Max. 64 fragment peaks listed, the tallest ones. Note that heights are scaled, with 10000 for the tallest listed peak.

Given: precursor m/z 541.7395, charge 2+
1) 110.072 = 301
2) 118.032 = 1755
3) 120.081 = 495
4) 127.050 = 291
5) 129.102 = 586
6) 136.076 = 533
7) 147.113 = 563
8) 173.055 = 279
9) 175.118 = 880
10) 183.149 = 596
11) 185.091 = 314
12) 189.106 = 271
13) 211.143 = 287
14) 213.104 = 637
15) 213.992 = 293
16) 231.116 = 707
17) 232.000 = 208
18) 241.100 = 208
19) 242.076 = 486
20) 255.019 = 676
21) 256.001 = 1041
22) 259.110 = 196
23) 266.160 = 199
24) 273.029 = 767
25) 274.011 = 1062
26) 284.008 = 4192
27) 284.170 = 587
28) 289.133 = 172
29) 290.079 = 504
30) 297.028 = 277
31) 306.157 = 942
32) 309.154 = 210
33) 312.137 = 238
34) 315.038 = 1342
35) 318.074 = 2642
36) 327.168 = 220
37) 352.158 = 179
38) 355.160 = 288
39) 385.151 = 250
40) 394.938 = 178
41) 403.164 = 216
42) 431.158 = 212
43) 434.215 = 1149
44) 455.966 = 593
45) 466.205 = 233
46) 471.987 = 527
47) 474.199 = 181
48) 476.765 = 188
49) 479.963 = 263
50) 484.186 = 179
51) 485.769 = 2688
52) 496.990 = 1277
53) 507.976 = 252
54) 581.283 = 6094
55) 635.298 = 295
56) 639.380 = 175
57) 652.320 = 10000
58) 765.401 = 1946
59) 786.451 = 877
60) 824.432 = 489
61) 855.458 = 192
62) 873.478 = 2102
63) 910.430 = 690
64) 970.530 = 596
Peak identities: 175.118 (y1) | 306.157 (y2) | 434.215 (y3) | 581.283 (y4) | 652.320 (y5) | 765.401 (y6) | 318.074 (b2) | 431.158 (b3) | 289.133 (y2-NH3) | 635.298 (y5-NH3) | 484.186 (b4-H2O) | 290.079 (a2) | 403.164 (a3) | 120.081 (imm. F)
Putative peptide: [Acetyl]-DC[Carbamidomethyl]LAFQMR (confidence 99%)
PTMs: acetylation on the N-terminus and carbamidomethylation on C2 | Precursor error: -3.7 ppm | Matched intensity: 45% | Bond coverage: 6 of 7 | Protein's organism: Homo sapiens

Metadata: Material from Homo sapiens was analysed. For these spectra the fragmentation method was HCD.